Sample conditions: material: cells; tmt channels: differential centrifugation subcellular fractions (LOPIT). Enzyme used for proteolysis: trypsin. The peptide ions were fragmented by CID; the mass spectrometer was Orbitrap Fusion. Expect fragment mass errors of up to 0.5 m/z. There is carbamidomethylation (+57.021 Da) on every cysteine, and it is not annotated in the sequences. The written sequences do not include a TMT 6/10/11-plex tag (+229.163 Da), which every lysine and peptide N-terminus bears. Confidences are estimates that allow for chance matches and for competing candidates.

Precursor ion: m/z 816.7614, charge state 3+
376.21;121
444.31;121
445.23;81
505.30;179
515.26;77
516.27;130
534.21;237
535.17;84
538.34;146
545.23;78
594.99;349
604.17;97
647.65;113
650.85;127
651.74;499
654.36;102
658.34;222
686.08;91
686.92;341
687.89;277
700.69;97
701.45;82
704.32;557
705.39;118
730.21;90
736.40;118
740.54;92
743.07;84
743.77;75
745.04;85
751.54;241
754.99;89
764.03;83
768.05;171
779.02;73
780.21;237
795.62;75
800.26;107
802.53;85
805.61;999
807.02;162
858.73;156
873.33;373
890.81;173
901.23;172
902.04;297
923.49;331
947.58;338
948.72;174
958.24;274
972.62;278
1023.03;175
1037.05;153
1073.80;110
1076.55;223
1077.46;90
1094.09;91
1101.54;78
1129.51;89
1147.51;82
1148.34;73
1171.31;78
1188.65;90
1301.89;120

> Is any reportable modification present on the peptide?
No, none.

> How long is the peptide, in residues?
The peptide is 20 residues long.

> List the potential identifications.
* DSLLSLCGLLAEGWGLETER (prob. 99%)

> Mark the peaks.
{"534.21": "y4", "704.32": "y6", "947.58": "y8", "1076.55": "y9", "1147.51": "y10", "545.23": "b3", "658.34": "b4", "858.73": "b6", "1188.65": "b9", "594.99": "b9++", "1301.89": "b10", "651.74": "b10++", "686.92": "b11++", "751.54": "b12++", "780.21": "b13++", "873.33": "b14++", "958.24": "b16++", "1023.03": "b17++", "516.27": "y4-H2O", "535.17": "y4 M+1", "705.39": "y6 M+1", "948.72": "y8 M+1", "1077.46": "y9 M+1", "1148.34": "y10 M+1"}

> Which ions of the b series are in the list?
b3, b4, b6, b9, b10, b11, b12, b13, b14, b16 and b17.

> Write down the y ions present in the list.
y4, y6, y8, y9 and y10.

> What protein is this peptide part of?
DUF913 domain-containing protein (PAPYR_10854, A0ABQ8U504), residues 161 to 180.